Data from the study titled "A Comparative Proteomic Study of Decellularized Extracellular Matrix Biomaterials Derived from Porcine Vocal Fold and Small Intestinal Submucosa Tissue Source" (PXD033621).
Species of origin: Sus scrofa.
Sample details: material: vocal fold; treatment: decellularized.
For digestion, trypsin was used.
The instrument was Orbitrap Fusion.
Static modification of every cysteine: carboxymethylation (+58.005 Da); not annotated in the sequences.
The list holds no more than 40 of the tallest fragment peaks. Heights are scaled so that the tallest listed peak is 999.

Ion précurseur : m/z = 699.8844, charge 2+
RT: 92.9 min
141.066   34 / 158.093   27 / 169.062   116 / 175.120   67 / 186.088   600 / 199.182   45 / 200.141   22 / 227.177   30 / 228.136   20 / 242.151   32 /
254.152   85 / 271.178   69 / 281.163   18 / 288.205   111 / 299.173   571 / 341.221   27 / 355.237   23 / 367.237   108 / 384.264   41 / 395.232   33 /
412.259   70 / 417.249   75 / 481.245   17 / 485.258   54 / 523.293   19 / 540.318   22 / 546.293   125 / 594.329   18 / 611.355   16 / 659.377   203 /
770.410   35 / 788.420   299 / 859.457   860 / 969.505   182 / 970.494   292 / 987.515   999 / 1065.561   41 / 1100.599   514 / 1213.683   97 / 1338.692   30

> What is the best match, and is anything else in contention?
ANLLQAEIEELR
Confidence: firm

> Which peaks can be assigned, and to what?
m/z 175.120: y1
m/z 288.205: y2
m/z 417.249: y3
m/z 546.293: y4
m/z 659.377: y5
m/z 788.420: y6
m/z 859.457: y7
m/z 987.515: y8
m/z 1100.599: y9
m/z 1213.683: y10
m/z 186.088: b2
m/z 299.173: b3
m/z 412.259: b4
m/z 540.318: b5
m/z 611.355: b6
m/z 770.410: y6-H2O
m/z 969.505: y8-H2O
m/z 970.494: y8-NH3
m/z 485.258: y8-H2O++
m/z 169.062: b2-NH3
m/z 281.163: b3-H2O
m/z 395.232: b4-NH3
m/z 523.293: b5-NH3
m/z 594.329: b6-NH3
m/z 158.093: a2
m/z 271.178: a3
m/z 384.264: a4
m/z 199.182: internal LL-CO
m/z 200.141: internal NL-CO
m/z 227.177: internal LL
m/z 228.136: internal NL
m/z 242.151: internal LQ
m/z 341.221: internal NLL
m/z 355.237: internal LLQ

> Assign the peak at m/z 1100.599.
mz=1100.599; ion=y9; description=the last 9 residues (LQAEIEELR), charge 1+